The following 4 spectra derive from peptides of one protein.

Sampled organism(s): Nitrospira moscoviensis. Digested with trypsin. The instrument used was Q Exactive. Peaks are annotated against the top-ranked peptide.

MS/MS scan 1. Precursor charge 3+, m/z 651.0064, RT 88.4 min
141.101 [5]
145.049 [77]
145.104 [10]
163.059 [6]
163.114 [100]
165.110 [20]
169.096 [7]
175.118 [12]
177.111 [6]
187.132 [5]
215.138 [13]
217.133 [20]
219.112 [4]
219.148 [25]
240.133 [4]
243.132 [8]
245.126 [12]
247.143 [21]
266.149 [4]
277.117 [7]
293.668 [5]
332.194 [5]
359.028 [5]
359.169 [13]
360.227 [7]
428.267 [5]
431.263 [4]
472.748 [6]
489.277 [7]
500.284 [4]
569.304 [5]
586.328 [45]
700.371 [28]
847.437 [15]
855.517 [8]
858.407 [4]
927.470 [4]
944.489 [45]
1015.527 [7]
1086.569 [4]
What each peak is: y1 +R = 175.12, y4 +SQV = 489.28, y5 +P = 586.33, y5++ = 293.67, y6 +N = 700.37, y7 +F = 847.44, y8 +P = 944.49, y8++ = 472.75, y9 +A = 1015.53, y10 +A = 1086.57, b2 +VF = 247.14, b3 +L = 360.23, b4 +A = 431.26, y5-NH3 = 569.30, y8-NH3 = 927.47, a2 = 219.15, AP-CO internal = 141.10, AP internal = 169.10, PF-CO internal = 217.13, AF internal = 219.11, AAP internal = 240.13, PF internal = 245.13, FE internal = 277.12, FLA internal = 332.19, PFN internal = 359.17
Peptide: VFLAFESAAAPFNPSQVR
Estimated confidence: very high
Close rivals: n/a

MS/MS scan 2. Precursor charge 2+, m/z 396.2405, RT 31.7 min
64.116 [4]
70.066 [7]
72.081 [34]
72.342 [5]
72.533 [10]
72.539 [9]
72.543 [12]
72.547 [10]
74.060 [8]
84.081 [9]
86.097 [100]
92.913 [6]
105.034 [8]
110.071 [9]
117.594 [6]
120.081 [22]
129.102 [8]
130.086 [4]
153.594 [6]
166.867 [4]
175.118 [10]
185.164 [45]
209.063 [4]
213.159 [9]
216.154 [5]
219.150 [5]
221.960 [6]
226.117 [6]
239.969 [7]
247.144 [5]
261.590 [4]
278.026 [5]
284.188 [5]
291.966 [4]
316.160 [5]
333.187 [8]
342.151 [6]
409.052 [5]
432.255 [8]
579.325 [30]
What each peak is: y1 +R = 175.12, y3 +GT = 333.19, y4 +V = 432.26, y5 +F = 579.33, b2 +IV = 213.16, y3-NH3 = 316.16, a2 = 185.16, VF-CO internal = 219.15, VF internal = 247.14, immonium V = 72.08, immonium T = 74.06, immonium L/I = 86.10, immonium F = 120.08
Peptide: IVFVGTR
Estimated confidence: high
Close rivals: n/a

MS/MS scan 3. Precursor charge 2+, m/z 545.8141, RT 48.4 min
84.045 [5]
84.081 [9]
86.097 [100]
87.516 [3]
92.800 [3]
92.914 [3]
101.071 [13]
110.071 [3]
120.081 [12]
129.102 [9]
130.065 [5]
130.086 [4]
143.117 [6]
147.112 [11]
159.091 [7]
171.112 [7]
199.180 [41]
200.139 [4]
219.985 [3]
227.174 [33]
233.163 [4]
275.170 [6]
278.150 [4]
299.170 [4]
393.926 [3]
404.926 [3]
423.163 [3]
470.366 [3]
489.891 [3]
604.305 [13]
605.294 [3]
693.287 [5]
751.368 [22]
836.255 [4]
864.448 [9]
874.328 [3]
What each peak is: y1 +K = 147.11, y3 +GA = 275.17, y7 = 604.31, y8 +F = 751.37, y9 +I = 864.45, b2 +LL = 227.17, y1-H2O = 129.10, y1-NH3 = 130.09, y2-H2O = 200.14, a2 = 199.18, immonium Q-NH3 = 84.05, immonium K-NH3 = 84.08, immonium L/I = 86.10, immonium Q = 101.07, immonium F = 120.08
Peptide: LLIFGGSQGAK
Estimated confidence: very high
Close rivals: n/a

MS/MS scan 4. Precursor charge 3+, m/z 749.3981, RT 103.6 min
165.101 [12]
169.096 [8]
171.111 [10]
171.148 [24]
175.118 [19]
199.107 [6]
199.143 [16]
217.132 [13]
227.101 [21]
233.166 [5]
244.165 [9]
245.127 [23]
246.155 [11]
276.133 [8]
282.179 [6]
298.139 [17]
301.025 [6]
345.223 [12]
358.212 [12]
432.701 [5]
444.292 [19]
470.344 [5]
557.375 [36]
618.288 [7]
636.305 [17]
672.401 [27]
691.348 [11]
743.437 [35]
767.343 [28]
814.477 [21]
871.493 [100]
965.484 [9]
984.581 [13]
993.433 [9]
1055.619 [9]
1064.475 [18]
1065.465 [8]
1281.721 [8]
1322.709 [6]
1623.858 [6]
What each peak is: y1 +R = 175.12, y2 +A = 246.16, y3 +V = 345.22, y4 +V = 444.29, y5 +L = 557.38, y6 +D = 672.40, y7 +A = 743.44, y8 +A = 814.48, y9 +G = 871.49, y10 +I = 984.58, y11 +A = 1055.62, y13 +PE = 1281.72, b2 +VV = 199.14, b8 = 965.48, a2 = 171.15, IG internal = 171.11, PE-CO internal = 199.11, PF-CO internal = 217.13, PE internal = 227.10, PF internal = 245.13, PEA internal = 298.14, PFL internal = 358.21, PFLYD internal = 636.31, PFLYDM internal = 767.34
Peptide: VVPFLYDMPEAIGAADLVVAR
Estimated confidence: very high
Close rivals: n/a

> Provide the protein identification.
UDP-N-acetylglucosamine--N-acetylmuramyl-(pentapeptide) pyrophosphoryl-undecaprenol N-acetylglucosamine transferase (murG, A0A0K2G7X5).

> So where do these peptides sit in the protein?
IVFVGTR (33-39), VFLAFESAAAPFNPSQVR (141-158), LLIFGGSQGAK (187-197), VVPFLYDMPEAIGAADLVVAR (244-264).

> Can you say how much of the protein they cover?
Covered residues: 57/375 (15%).